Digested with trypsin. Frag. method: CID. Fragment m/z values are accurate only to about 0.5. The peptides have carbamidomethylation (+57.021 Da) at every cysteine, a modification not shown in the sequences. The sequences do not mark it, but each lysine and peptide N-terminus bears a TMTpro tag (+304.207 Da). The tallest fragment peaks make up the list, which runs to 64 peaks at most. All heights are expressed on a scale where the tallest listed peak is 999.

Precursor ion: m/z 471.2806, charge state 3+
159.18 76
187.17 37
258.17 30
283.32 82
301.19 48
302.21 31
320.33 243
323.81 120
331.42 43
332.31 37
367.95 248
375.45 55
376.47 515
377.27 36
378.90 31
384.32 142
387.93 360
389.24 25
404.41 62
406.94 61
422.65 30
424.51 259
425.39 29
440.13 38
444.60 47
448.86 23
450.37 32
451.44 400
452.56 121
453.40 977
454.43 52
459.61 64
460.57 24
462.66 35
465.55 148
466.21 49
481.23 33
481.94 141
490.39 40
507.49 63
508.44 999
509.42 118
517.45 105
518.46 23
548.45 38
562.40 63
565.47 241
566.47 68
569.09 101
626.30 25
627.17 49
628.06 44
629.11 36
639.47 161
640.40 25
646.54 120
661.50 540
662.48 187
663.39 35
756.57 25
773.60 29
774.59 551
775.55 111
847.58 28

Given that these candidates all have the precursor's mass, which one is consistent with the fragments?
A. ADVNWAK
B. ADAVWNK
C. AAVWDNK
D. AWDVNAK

B, which is ADAVWNK.

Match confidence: strong
What each peak is:
* 451.44 = y_1
* 565.47 = y_2
* 283.32 = y_2++
* 562.40 = b_3
* 661.50 = b_4
* 847.58 = b_5
* 424.51 = b_5++
* 548.45 = y_2-NH3
* 376.47 = b_1 or y_3++
* 465.55 = p-H2O+++
* 159.18 = imm(W)
* 452.56 = y_1 isotope
* 566.47 = y_2 isotope
* 662.48 = b_4 isotope